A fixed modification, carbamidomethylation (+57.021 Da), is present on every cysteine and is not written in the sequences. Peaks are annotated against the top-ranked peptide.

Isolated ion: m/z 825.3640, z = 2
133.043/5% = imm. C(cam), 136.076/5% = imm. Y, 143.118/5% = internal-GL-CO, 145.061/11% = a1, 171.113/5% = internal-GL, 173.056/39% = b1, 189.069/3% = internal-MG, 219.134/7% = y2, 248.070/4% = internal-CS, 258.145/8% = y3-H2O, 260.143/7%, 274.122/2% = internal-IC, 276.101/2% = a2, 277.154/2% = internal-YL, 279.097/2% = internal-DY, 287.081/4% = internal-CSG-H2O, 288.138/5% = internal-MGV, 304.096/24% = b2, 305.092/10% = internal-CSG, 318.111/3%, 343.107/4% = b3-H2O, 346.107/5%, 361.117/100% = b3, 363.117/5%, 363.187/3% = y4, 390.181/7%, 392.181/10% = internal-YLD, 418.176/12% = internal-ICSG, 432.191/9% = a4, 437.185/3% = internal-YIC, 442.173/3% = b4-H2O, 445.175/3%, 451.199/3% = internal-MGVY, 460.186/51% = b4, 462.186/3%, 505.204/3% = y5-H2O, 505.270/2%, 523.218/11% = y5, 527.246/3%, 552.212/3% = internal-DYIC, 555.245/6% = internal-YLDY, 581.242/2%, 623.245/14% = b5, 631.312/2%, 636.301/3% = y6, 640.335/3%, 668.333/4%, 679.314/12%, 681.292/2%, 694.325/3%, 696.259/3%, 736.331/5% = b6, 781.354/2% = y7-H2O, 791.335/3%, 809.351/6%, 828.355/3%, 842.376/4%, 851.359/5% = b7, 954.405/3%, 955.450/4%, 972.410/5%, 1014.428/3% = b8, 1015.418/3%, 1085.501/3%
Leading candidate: [Carbamyl]-EMGVYLDYICSGLS 0.90
Modifications: carbamylation on the N-terminus
Chemical formula: C71H108N16O25S2
Calculated mass: 1648.7113 Da
Precursor error: +1.3 ppm
Matched intensity: 79%
Bonds covered: 11 of 13
Species: Synechocystis sp.
Measured neutral mass: 1648.713 Da
Order taken from the database: S11-G12, L13-S14

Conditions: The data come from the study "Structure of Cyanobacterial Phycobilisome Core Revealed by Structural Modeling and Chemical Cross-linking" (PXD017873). Taxon: Synechocystis sp. PCC 6803 substr. GT-S. Sample conditions: treatment: BS3 chemical cross-linking. Proteolysis: trypsin. Analysis was carried out on Q Exactive HF.